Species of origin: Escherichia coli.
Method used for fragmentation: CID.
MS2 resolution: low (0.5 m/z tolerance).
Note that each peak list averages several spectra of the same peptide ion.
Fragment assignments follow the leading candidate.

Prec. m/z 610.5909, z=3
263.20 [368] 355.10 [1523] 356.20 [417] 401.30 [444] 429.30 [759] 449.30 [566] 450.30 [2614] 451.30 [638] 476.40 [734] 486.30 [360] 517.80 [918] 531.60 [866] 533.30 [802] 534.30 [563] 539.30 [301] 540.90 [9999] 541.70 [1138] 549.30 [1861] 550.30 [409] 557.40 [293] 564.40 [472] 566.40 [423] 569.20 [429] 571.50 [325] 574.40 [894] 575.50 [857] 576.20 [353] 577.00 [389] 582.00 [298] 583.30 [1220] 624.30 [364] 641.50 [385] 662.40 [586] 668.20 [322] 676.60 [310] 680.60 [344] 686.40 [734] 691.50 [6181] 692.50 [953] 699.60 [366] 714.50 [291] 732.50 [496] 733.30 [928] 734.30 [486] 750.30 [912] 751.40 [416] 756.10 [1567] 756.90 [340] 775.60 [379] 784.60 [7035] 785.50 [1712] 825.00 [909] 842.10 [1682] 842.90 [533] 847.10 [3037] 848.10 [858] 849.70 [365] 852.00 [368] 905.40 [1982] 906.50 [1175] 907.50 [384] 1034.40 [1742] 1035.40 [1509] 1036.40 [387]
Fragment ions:
- y(4), 450.30
- y(5) +V, 549.30
- y(8) 2+ +RDM, 476.40
- y(9) 2+ +E, 540.90
- y(11) 2+ +WD, 691.50
- y(12) 2+ +E, 756.10
- y(13) 2+ +G, 784.60
- y(14) 2+ +D, 842.10
- b(2) +M[Oxidation]D, 263.20
- b(4) +GE, 449.30
- b(6) +WD, 750.30
- b(10) 2+, 641.50
- y(6)-H2O, 662.40
- y(4) iso1, 451.30
- y(5) iso1, 550.30
- b(6) iso1, 751.40
Match: M[Oxidation]DGEWDERDMVGFAR
Est. probability: 0.99
Close rivals: none
Formula: C76H112N22O27S2
Monoisotopic mass: 1828.7509 Da
Matched intensity: 50%
Protein: Adenosylmethionine-8-amino-7-oxononanoate aminotransferase (bioA, P12995)
Order not shown by the fragments: W5-D6, R8-M10, G12-R15